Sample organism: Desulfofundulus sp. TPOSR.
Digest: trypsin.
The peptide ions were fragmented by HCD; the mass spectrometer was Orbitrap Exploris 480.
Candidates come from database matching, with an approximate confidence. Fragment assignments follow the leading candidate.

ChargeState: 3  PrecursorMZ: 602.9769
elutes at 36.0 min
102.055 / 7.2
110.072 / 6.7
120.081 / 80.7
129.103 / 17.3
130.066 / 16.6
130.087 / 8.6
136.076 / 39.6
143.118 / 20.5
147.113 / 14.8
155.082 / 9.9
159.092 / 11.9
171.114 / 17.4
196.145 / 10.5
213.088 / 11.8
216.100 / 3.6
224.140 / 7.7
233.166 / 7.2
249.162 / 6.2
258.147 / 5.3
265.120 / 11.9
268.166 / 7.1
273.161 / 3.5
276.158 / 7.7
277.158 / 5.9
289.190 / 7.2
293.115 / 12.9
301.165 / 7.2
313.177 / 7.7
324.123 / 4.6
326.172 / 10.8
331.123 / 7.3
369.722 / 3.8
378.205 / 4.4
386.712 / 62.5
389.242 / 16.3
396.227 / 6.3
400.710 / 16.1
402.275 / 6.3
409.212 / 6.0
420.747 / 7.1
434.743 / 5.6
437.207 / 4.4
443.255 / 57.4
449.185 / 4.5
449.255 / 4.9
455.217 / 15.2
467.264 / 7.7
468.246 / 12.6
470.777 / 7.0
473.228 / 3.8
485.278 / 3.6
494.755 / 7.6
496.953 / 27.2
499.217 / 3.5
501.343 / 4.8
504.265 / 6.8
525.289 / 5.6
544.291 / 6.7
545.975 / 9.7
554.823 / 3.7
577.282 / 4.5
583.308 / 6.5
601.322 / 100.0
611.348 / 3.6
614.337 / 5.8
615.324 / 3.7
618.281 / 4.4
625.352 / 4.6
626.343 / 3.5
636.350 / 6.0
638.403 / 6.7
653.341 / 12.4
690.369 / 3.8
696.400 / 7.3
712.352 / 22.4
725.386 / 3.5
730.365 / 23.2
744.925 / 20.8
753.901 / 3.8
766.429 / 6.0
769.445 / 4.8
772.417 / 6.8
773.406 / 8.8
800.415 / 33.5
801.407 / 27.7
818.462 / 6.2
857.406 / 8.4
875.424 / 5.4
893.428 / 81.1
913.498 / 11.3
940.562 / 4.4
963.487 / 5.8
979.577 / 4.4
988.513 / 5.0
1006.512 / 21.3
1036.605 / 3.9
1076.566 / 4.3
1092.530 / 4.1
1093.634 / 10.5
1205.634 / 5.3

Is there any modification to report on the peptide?
Yes, the peptide bears cyclisation to pyroglutamate on the N-terminus.

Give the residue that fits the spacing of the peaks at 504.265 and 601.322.
Peak-to-peak difference 97.057; matches proline (P), residue mass 97.053.

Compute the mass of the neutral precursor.
The calculation (m/z − 1.00728) × 3 returns 1805.909 Da.

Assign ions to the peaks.
601.322: y5+
893.428: y7+
120.081: imm. F
136.076: imm. Y
801.407: b6+
730.365: y6+
712.352: y6-H2O+
1006.512: y8+
129.103: y1-H2O+
130.066: y2-NH3++
389.242: y3+
455.217: int. EPDL
147.113: y1+
293.115: int. YE
468.246: b4+
159.092: imm. W
265.120: int. YE-CO
213.088: int. PD
326.172: int. PDL
773.406: a6+
130.087: y1-NH3+
276.158: y2+
494.755: y8-H2O++
102.055: imm. E
301.165: y5++
504.265: y4+
583.308: y5-H2O+
249.162: int. IY-CO
277.158: int. IY
875.424: y7-H2O+
258.147: y2-H2O+
988.513: y8-H2O+
577.282: int. KDWF
449.185: int. DWF

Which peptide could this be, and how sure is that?
1) (pyro)-QIKDWFIYEPDLEK (90%)